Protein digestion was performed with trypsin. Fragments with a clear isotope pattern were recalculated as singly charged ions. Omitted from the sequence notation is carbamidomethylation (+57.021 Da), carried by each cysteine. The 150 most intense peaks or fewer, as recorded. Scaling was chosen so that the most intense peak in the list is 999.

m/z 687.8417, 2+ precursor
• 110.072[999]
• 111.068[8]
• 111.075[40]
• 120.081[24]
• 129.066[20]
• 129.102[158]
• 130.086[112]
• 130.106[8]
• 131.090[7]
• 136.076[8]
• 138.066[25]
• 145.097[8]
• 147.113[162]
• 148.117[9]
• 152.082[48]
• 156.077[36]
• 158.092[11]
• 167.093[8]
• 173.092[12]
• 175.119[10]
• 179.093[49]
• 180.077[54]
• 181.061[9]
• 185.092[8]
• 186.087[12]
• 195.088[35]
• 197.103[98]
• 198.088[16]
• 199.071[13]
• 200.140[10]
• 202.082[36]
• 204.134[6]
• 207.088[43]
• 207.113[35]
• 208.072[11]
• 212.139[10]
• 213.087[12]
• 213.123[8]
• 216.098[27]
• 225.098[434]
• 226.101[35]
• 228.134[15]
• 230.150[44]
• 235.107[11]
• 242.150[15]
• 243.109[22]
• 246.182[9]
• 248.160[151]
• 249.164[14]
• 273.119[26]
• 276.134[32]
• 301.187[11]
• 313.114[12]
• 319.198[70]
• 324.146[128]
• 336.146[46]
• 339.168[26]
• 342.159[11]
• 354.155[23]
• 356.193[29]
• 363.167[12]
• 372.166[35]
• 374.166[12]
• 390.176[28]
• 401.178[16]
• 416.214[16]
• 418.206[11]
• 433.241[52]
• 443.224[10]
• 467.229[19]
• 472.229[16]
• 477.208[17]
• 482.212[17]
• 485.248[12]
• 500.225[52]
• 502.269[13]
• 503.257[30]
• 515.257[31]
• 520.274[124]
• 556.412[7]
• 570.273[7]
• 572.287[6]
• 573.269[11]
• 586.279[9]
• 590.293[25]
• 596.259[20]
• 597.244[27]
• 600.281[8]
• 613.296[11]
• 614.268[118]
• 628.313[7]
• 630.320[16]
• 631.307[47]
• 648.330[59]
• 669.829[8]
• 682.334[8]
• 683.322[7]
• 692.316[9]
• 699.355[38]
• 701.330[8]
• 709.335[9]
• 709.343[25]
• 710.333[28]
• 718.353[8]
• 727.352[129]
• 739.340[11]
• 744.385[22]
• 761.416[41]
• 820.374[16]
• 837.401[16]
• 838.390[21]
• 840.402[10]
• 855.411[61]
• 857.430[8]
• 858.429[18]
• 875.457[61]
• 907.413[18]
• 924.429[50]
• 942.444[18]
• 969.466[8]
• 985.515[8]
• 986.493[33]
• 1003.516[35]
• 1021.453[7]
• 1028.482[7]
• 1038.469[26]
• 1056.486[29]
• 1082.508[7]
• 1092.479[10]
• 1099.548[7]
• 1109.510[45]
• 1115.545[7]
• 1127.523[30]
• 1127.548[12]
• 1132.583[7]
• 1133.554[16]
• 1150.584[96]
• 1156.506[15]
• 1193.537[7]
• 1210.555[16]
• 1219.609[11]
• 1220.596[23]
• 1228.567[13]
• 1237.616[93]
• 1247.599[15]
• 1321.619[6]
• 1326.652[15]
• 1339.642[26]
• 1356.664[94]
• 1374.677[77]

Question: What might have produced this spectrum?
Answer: HSFQNLQSNATK
Conf.: firm
Could also be: none

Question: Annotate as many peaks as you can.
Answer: 147.113 -> y1, 248.160 -> y2, 319.198 -> y3, 433.241 -> y4, 520.274 -> y5, 648.330 -> y6, 761.416 -> y7, 875.457 -> y8, 1003.516 -> y9, 1150.584 -> y10, 1237.616 -> y11, 225.098 -> b2, 372.166 -> b3, 500.225 -> b4, 614.268 -> b5, 727.352 -> b6, 855.411 -> b7, 942.444 -> b8, 1056.486 -> b9, 1127.523 -> b10, 1228.567 -> b11, 129.102 -> y1-18, 130.086 -> y1-17, 230.150 -> y2-18, 301.187 -> y3-18, 416.214 -> y4-17, 630.320 -> y6-18, 631.307 -> y6-17, 744.385 -> y7-17, 858.429 -> y8-17, 985.515 -> y9-18, 986.493 -> y9-17, 1132.583 -> y10-18, 1133.554 -> y10-17, 1219.609 -> y11-18, 1220.596 -> y11-17, 207.088 -> b2-18, 354.155 -> b3-18, 482.212 -> b4-18, 596.259 -> b5-18, 597.244 -> b5-17, 709.343 -> b6-18, 837.401 -> b7-18, 838.390 -> b7-17, 924.429 -> b8-18, 1038.469 -> b9-18, 1109.510 -> b10-18, 1210.555 -> b11-18, 197.103 -> a2, 472.229 -> a4, 699.355 -> a6, 1374.677 -> precursor, 145.097 -> int(AT-28), 158.092 -> int(NA-28), 173.092 -> int(AT), 186.087 -> int(NA), 198.088 -> int(QS-18), 200.140 -> int(NL-28), 202.082 -> int(SN), 207.113 -> int(SF-28), 216.098 -> int(QS), 228.134 -> int(NL), 235.107 -> int(SF), 242.150 -> int(LQ), 243.109 -> int(QN), 273.119 -> int(SNA), 276.134 -> int(FQ), 356.193 -> int(QNL), 363.167 -> int(SFQ), 374.166 -> int(SNAT), 390.176 -> int(FQN), 401.178 -> int(QSNA), 443.224 -> int(NLQS), 477.208 -> int(SFQN), 110.072 -> immonium H, 120.081 -> immonium F, 111.075 -> immonium H isotope, 130.106 -> y1-18 isotope, 131.090 -> y1-17 isotope, 148.117 -> y1 isotope, 226.101 -> b2 isotope, 249.164 -> y2 isotope